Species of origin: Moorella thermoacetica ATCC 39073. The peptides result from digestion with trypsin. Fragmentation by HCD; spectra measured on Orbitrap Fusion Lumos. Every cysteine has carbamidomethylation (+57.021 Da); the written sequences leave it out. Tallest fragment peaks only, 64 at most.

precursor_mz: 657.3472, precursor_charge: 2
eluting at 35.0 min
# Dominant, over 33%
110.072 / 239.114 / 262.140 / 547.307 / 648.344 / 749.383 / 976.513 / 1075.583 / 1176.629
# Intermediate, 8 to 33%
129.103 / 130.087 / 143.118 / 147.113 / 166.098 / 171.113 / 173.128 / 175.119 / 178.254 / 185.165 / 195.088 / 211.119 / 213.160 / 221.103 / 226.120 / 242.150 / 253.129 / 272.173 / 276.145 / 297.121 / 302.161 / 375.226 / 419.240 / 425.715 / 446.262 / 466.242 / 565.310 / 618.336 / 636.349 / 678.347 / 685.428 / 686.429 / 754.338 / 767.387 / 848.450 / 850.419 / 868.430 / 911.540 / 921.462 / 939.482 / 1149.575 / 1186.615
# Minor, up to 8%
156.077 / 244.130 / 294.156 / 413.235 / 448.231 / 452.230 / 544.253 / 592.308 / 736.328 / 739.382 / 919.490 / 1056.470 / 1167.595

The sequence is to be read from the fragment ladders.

The precursor appears at m/z 657.3472 with charge 2+; its neutral mass is 1312.680 Da.

y ladder as read from the C-terminus, with water plus a proton (19.018) as the base:
y1 147.113: +128.095 = K
y2 262.140: +115.027 = D
y3 375.226: +113.086 = L/I
y4 446.262: +71.036 = A
y5 547.307: +101.045 = T
y6 678.347: +131.040 = M
y7 749.383: +71.036 = A
y8 848.450: +99.067 = V
y9 919.490: +71.040 = A
y10 976.513: +57.023 = G
y11 1075.583: +99.070 = V
y12 1176.629: +101.046 = T
Taking the last y ion from MH+ leaves 137.06 = H

The b-ion series, read from the N-terminus, with a start of 1.007 (one proton):
b2 239.114: +238.107 = maybe H + T; order not shown
b ion 466.242: +227.128 = maybe A + R, or L/I + N, or Q + V; order not shown
b ion 565.310: +99.068 = V
b ion 636.349: +71.039 = A
b ion 767.387: +131.038 = M
b ion 868.430: +101.043 = T
b ion 939.482: +71.052 = A
b ion 1167.595: +228.113 = maybe D + L/I, or E + V, or M + P; order not shown
Last b ion to whole peptide (MH+, less water): 128.08 = K

This spectrum was matched to HTVGAVAMTALDK, which has a computed mass of 1312.681 Da. Caveat: nothing in these steps tells L from I.

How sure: 99%
Peak identities:
147.113	y1
262.140	y2
375.226	y3
446.262	y4
547.307	y5
678.347	y6
749.383	y7
848.450	y8
919.490	y9
976.513	y10
1075.583	y11
1176.629	y12
239.114	b2
466.242	b5
565.310	b6
636.349	b7
767.387	b8
868.430	b9
939.482	b10
1167.595	b12
129.103	y1-H2O
130.087	y1-NH3
244.130	y2-H2O
221.103	b2-H2O
448.231	b5-H2O
618.336	b7-H2O
850.419	b9-H2O
425.715	b9-H2O^2
921.462	b10-H2O
1149.575	b12-H2O
211.119	a2
648.344	parent-H2O^2
143.118	int. AV-CO
171.113	int. AV
242.150	int. AVA
110.072	immonium H